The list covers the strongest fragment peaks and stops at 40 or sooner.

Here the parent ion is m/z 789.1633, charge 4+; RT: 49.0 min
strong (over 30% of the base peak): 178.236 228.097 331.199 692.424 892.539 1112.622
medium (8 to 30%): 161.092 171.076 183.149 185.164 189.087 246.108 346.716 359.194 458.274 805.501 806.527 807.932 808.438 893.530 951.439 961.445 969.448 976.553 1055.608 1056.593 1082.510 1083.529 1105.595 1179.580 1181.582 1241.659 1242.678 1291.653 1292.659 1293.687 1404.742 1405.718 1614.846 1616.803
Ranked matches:
1. TSGIVLDSGDGVTHTVPIYEGYSLPHAVLR, 0.90
Formula: C141H221N37O45 | Calculated monoisotopic mass: 3152.6142 Da | Precursor mass error: +3.1 ppm | Measured neutral mass: 3152.624 Da | Stretches of unproven order: T1-S2, V5-V16, P17-I18, P25-R30
Peak annotations:
692.424  y6
331.199  a4
1112.622  y10
228.097  b3-H2O
892.539  y8
246.108  b3
1241.659  y11
1614.846  y14
346.716  y6++
359.194  b4
1404.742  y12
1083.529  b12-H2O
805.501  y7
1055.608  y9
189.087  b2
808.438  y14++ isotope
161.092  a2
807.932  y14++
171.076  b2-H2O

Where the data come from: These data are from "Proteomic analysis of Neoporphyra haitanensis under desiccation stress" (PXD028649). This sample is of Pyropia haitanensis origin. The sample: material: thalli; treatment: hydrated (control). For digestion, trypsin was used. Acquired on Orbitrap Fusion Lumos with HCD.